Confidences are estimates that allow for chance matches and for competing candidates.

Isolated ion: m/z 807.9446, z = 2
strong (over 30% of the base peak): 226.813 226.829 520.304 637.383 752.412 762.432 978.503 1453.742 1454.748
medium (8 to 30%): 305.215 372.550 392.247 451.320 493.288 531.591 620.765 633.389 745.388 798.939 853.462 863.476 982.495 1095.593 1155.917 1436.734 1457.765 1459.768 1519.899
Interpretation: (+304.21)-SQIETN(+0.98)GEK(+304.21)
Est. probability: 0.99
Mods: a TMTpro tag on the N-terminus, deamidation on N6 and a TMTpro tag on K9 | Error: -0.7 ppm | Backbone bonds with an ion: 7 of 8 | Protein: PilZ domain-containing protein (Bd2059, Q6MLF2) | Position in protein: 234-242 | Taxon: Bdellovibrio bacteriovorus | Observed mass: 1613.875 Da | Order taken from the database: G7-E8
Fragment ions:
y1 +K(+304.21)	451.320
y3 +GE	637.383
y4 +N(+0.98)	752.412
y5 +T	853.462
y6 +E	982.495
y7 +I	1095.593
b1 +(+304.21)-S	392.247
b2 +Q	520.304
b3 +I	633.389
b4 +E	762.432
b5 +T	863.476
b6 +N(+0.98)	978.503
precursor-18^2	798.939
cleaved tag	305.215

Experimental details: The protein sample was treated with trypsin for digestion. Instrument: Orbitrap Fusion Lumos.